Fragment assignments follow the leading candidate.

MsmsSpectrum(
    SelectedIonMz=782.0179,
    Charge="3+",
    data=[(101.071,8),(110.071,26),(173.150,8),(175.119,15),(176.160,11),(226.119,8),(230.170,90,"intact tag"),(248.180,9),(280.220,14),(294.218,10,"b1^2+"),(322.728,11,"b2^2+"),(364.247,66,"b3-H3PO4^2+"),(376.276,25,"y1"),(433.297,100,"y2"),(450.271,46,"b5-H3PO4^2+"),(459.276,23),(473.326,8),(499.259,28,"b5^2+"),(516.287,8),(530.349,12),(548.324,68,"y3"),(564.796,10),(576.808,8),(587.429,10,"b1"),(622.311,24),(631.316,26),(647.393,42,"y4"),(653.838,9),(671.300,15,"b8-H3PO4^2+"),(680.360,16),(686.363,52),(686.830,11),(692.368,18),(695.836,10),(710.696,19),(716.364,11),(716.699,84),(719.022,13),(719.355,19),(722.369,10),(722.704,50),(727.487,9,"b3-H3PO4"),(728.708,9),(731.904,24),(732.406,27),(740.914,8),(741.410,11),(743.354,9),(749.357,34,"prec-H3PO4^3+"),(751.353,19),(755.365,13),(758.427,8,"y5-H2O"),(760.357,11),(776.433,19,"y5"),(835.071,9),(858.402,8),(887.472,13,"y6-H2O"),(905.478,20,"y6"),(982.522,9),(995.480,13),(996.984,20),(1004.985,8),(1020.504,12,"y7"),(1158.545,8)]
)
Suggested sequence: [TMT6plex]-K[TMT6plex]GT[Phospho]GDC[Carbamidomethyl]S[Phospho]DEEVDGK[TMT6plex]
Estimated confidence: 99%
Next best: none close
Modified residues: a TMT 6/10/11-plex tag on the N-terminus, a TMT 6/10/11-plex tag on K1, phosphorylation on T3, carbamidomethylation on C6, phosphorylation on S7 and a TMT 6/10/11-plex tag on K14
Bond coverage: 10 of 13
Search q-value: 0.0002
Protein match: Myosin-9 (Myh9, Q62812)
Position in protein: 1938-1951
Taxon: Rattus norvegicus
Precursor neutral mass: 2343.032 Da
Order taken from the database: T3-D5, C6-S7

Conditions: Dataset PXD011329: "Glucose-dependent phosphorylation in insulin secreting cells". The sample was prepared from Rattus norvegicus. The sample: strain: INS-1E; material: cell lysate; medium: Krebs-Ringer bicarbonate HEPES buffer; extract: TiO2 phosphopeptide-enriched; multiplexed conditions: high glucose 16.7 mM and low glucose 2.5 mM at 5, 30 and 60 min. The proteins underwent trypsin digestion. The spectra were recorded on LTQ Orbitrap Elite.